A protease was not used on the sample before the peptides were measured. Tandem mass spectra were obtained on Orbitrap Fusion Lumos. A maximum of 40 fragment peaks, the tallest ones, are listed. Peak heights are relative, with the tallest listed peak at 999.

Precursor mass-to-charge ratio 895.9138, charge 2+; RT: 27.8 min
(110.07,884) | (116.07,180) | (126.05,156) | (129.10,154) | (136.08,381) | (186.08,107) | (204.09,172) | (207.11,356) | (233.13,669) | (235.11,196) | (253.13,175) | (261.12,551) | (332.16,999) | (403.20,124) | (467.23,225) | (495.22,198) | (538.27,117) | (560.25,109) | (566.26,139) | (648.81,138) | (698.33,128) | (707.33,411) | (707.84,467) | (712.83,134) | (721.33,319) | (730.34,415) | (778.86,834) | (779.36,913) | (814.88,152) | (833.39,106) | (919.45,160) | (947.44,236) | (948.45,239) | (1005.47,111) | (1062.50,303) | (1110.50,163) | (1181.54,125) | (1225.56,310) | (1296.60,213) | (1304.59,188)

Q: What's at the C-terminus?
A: P = proline.

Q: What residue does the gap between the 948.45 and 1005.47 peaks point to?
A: The difference is 57.02, which corresponds to glycine (G), residue mass 57.02.

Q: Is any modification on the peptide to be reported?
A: Nope.

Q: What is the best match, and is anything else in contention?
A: YAPYAYGGPKYYGSHP
Posterior probability: 0.99

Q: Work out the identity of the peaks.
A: 110.07: imm. H | 116.07: y1 | 136.08: imm. Y | 207.11: a2 | 233.13: internal PY-CO | 235.11: b2 | 253.13: y2 | 261.12: internal PY | 332.16: b3 | 403.20: internal APYA | 467.23: a4 | 495.22: b4 | 560.25: y5 | 566.26: b5 | 648.81: y12++ | 721.33: y13-H2O++ | 730.34: y13++ | 778.86: y14++ | 779.36: y14++ M+1 | 833.39: y7-H2O | 948.45: y8 | 1005.47: y9 | 1062.50: y10 | 1225.56: y11 | 1296.60: y12